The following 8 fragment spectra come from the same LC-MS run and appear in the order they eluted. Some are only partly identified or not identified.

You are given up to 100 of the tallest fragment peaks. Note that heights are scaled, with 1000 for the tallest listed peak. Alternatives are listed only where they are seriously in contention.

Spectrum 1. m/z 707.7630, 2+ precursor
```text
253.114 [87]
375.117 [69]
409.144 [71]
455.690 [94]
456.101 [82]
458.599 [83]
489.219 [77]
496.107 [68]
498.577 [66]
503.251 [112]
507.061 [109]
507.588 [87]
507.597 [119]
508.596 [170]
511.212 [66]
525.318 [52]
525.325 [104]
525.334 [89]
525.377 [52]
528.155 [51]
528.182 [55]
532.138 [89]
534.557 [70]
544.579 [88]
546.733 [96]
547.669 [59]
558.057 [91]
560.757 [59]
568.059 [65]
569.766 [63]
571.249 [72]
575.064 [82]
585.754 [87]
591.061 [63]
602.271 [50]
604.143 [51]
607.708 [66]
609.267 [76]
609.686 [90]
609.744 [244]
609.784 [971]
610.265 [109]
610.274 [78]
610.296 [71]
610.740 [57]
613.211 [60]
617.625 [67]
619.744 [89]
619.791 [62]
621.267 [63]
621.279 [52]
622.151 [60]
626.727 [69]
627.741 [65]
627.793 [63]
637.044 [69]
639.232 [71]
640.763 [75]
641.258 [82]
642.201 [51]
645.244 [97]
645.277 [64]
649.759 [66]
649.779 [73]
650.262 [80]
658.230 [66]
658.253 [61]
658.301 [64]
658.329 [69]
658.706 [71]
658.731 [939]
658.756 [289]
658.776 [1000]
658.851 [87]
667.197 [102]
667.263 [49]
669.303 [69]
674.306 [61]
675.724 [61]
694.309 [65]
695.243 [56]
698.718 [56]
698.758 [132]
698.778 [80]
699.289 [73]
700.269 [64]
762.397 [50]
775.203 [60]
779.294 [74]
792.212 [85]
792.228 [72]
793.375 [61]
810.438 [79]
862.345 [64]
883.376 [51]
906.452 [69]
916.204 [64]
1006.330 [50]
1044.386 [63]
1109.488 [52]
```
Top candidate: HDSS[Phospho]DTS[Phospho]PPRR
Posterior probability: 55%
Competing matches: HDS[Phospho]SDTS[Phospho]PPRR (25%); HDSS[Phospho]DT[Phospho]SPPRR (10%); HDS[Phospho]SDT[Phospho]SPPRR (5%)
Protein's organism: Homo sapiens
Fragment annotation under the best match: {"b4-98": 409.144, "y8-98^2": 489.219, "y4": 525.325, "b5-18": 604.143, "b5": 622.151, "y10^2": 639.232, "prec-98^2": 658.776, "y5-18": 674.306, "prec-18^2": 698.758, "b7-98": 792.212, "y6": 793.375, "y7-98": 810.438}

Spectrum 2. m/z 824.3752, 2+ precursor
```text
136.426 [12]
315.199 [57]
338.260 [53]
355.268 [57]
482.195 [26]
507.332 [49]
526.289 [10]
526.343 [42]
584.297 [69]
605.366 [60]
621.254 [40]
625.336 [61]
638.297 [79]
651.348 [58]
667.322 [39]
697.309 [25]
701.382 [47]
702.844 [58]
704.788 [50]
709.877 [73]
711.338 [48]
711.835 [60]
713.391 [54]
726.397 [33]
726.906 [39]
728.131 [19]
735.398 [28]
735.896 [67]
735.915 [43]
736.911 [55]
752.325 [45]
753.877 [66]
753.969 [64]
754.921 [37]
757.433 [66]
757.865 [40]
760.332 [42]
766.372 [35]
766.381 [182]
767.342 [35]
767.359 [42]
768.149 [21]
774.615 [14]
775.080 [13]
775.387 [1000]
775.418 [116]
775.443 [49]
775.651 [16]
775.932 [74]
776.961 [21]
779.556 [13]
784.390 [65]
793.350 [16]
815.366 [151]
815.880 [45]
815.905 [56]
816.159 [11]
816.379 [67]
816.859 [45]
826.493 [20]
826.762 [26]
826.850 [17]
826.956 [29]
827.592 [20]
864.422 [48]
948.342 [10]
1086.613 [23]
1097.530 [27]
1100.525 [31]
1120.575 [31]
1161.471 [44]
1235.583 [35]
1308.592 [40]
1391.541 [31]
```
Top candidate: KLITS[Phospho]EEERS[Phospho]PAK
Posterior probability: 55%
Competing matches: KLIT[Phospho]SEEERS[Phospho]PAK (45%)
Protein's organism: Homo sapiens
Fragment annotation under the best match: {"y3": 315.199, "b3": 355.268, "y4": 482.195, "y5": 638.297, "y12-98^2": 711.338, "y12-98^2 13C": 711.835, "y12^2": 760.332, "y6": 767.342, "prec-98^2": 775.387, "prec-18^2": 815.366, "b10-98": 1235.583, "y11-98": 1308.592}

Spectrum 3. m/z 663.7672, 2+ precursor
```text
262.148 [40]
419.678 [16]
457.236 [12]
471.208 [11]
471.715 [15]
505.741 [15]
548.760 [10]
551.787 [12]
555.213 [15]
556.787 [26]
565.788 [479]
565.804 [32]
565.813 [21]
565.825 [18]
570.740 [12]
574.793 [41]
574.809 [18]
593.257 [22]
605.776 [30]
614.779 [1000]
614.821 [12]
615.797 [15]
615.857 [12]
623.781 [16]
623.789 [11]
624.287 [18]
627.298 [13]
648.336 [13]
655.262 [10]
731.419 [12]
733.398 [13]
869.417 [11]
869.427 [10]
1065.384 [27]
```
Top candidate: AFS[Phospho]RGGS[Phospho]LESR
Posterior probability: 85%
PTMs: phosphorylation on S3 and phosphorylation on S7
Calculated mass: 1325.5166 Da
Bonds covered: 2 of 10
Protein's organism: Homo sapiens
Residues the ladder does not order: A1-S3, R4-E9, S10-R11
Fragment annotation: {"y2": 262.148, "b8-98^2": 419.678, "y8^2": 471.208, "prec-98^2": 614.779, "prec-17^2": 655.262, "b9": 1065.384}

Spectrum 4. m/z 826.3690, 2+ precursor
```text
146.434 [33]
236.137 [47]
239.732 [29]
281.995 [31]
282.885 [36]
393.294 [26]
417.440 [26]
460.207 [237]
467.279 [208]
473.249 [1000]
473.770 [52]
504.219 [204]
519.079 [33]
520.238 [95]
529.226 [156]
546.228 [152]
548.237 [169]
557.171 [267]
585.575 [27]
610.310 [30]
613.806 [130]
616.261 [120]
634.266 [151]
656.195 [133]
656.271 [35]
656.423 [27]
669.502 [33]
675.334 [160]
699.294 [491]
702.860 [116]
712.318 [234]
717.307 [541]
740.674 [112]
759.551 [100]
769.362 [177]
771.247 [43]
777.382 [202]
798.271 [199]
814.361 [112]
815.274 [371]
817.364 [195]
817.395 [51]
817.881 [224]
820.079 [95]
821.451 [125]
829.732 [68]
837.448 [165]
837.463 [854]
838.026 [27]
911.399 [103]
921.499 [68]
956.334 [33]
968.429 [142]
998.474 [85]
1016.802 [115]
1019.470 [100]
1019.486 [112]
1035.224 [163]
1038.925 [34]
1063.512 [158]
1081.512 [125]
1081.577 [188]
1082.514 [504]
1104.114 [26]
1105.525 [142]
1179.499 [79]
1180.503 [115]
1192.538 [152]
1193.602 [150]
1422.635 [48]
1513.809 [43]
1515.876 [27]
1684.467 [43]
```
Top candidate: TQTESST[Phospho]PPGIPGGSR
Posterior probability: 50%
Competing matches: TQTESS[Phospho]TPPGIPGGSR (40%); TQTES[Phospho]STPPGIPGGSR (5%)
Fragment annotation under the best match: {"b4": 460.207, "y5": 473.249, "b5-18": 529.226, "b6-18": 616.261, "b6": 634.266, "b7-98": 717.307, "prec-98^2": 777.382, "b7-17": 798.271, "b8-98": 814.361, "b7": 815.274, "prec-18^2": 817.364, "y9": 837.463, "b10-98": 968.429, "b11-98": 1081.512, "y11": 1105.525, "b11": 1179.499, "b11 13C": 1180.503, "y12": 1192.538, "y14": 1422.635}

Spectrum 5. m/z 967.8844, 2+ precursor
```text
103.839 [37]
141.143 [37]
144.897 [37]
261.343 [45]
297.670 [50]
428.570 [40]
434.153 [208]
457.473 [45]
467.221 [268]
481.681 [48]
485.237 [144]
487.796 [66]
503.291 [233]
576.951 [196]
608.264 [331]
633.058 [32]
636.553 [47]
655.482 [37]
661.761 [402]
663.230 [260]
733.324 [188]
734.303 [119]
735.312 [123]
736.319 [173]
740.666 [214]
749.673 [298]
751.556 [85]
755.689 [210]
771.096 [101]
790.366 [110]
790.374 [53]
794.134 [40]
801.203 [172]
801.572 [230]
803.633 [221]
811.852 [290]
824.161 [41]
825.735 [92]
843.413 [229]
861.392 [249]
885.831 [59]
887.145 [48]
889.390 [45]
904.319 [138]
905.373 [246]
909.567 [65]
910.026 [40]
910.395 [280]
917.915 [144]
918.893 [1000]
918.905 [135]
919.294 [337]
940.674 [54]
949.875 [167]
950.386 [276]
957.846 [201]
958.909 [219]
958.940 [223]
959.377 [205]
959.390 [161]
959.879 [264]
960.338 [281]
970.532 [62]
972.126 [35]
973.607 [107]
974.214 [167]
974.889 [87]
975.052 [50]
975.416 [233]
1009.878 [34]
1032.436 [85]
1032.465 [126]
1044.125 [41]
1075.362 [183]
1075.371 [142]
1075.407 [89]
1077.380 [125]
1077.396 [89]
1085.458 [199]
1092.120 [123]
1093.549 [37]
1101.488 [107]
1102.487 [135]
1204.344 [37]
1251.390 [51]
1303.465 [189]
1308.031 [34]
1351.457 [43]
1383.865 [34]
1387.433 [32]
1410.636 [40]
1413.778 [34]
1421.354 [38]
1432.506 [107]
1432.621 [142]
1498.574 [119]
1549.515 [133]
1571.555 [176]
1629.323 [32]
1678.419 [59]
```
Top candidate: AGSISSEEVDGS[Phospho]QGNMMR
Posterior probability: 90%
PTMs: phosphorylation on S12
Calculated mass: 1933.7547 Da
Bonds covered: 8 of 17
Protein's organism: Homo sapiens
Residues the ladder does not order: A1-S6, E8-V9, G14-N15, M16-R18
Fragment annotation: {"internal GNMM": 434.153, "b6-18": 485.237, "y5": 608.264, "y6": 736.319, "prec-98^2": 918.893, "prec-17^2": 959.377, "prec-17^2 13C": 959.879, "y8": 960.338, "b10": 975.416, "b11": 1032.436, "y9": 1075.371, "b12-98": 1101.488, "b12-98 13C": 1102.487, "y11": 1303.465, "y12": 1432.506, "b15": 1498.574}

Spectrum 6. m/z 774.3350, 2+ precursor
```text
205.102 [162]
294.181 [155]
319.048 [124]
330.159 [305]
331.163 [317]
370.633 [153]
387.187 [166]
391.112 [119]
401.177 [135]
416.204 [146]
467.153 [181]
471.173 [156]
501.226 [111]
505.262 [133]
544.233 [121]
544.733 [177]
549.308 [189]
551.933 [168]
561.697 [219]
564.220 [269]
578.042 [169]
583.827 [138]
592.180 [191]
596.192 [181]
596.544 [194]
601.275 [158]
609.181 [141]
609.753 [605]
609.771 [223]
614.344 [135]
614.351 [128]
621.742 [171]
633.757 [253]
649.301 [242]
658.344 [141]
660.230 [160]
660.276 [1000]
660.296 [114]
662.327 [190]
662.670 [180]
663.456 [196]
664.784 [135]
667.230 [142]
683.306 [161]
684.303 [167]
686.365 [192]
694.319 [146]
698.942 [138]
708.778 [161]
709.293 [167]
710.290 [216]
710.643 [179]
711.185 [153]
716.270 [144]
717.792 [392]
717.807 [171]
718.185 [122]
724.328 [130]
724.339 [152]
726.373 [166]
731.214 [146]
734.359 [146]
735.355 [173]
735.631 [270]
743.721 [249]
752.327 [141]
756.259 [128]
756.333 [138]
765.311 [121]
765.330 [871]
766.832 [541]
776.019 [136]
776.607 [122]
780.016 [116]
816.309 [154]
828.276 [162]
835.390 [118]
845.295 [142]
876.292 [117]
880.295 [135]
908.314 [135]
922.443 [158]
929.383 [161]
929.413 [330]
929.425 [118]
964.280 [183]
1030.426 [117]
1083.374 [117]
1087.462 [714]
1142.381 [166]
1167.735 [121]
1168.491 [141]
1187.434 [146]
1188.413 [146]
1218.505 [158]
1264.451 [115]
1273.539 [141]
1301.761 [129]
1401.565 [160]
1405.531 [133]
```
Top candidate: IDTMGTY[Phospho]HGMTLK
Posterior probability: 99%
PTMs: phosphorylation on Y7
Calculated mass: 1546.6561 Da
Bonds covered: 10 of 12
Protein's organism: Homo sapiens
Residues the ladder does not order: G9-M10, T11-L12
Fragment annotation: {"y9^2": 544.233, "y5": 549.308, "b6-18": 601.275, "y10^2": 609.753, "y11^2": 660.276, "y6": 686.365, "y12-18^2": 708.778, "y12^2": 717.792, "prec-18^2": 765.330, "y7": 929.383, "y8": 1030.426, "y9": 1087.462, "b10": 1187.434, "y10": 1218.505, "b12": 1401.565}

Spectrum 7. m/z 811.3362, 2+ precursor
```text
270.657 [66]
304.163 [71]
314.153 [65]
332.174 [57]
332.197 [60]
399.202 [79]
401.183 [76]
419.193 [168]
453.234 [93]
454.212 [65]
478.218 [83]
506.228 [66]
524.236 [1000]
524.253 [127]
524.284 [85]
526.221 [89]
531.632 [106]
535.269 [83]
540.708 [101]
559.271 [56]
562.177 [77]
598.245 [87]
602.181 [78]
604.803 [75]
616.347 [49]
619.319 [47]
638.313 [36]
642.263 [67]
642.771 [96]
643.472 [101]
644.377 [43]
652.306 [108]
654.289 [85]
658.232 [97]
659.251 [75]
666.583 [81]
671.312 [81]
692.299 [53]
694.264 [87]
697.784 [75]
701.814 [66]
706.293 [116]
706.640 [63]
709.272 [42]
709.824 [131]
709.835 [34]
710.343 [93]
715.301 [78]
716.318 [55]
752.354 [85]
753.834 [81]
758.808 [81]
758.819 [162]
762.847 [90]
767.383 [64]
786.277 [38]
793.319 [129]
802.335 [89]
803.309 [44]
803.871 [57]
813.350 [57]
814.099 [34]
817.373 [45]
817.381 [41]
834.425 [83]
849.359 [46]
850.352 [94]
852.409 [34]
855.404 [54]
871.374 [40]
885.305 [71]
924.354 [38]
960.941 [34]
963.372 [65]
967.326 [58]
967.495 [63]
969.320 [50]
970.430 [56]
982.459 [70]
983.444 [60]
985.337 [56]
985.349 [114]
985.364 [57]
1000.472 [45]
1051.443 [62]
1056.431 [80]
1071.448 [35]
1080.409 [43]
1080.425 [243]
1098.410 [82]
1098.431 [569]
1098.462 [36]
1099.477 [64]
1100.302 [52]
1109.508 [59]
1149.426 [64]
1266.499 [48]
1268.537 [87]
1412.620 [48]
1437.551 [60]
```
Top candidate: KQSES[Phospho]EDTLPSFSS
Posterior probability: 65%
Competing matches: KQS[Phospho]ESEDTLPSFSS (25%)
Protein's organism: Homo sapiens
Fragment annotation under the best match: {"internal PSFS": 419.193, "y5-18": 506.228, "y5": 524.236, "b9-18^2": 540.708, "b10^2": 598.245, "y6-18": 619.319, "b6-98": 671.312, "b12-18^2": 706.293, "b13-98^2": 709.824, "b12^2": 715.301, "b13^2": 758.819, "prec-18^2": 802.335, "b8-18": 967.326, "b8": 985.349, "b9-98": 1000.472, "y10-98": 1051.443, "b9-18": 1080.425, "b9": 1098.431, "y10": 1149.426}

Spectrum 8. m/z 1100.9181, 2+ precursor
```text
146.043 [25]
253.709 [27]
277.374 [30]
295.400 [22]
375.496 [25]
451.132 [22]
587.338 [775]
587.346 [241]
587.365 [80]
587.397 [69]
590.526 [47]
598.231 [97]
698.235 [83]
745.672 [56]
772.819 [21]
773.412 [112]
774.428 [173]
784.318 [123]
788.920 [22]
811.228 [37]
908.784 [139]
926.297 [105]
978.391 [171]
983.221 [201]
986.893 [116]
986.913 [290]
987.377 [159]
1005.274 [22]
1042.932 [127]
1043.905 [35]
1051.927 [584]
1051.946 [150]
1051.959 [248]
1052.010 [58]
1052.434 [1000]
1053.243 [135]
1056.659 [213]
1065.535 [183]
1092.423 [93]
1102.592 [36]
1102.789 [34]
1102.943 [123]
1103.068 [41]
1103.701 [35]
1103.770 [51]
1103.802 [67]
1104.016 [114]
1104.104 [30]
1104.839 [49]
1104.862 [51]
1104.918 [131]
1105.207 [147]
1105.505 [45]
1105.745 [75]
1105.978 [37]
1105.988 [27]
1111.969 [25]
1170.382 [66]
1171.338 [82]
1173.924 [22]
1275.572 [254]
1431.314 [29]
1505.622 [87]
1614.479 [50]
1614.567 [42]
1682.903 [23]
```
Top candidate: MPQDGS[Phospho]DDEDEEWPTLEK
Posterior probability: 90%
PTMs: phosphorylation on S6
Calculated mass: 2199.8191 Da
Bonds covered: 5 of 17
Protein's organism: Homo sapiens
Residues the ladder does not order: M1-S6, E9-E12, P14-K18
Fragment annotation: {"y5": 587.338, "b6-98": 598.231, "y6": 773.412, "b7": 811.228, "prec-98^2": 1051.927, "y10": 1275.572, "y12": 1505.622, "b13": 1614.479}

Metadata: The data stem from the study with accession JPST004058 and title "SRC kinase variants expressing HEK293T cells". organism=Homo sapiens. The enzyme used for digestion was trypsin.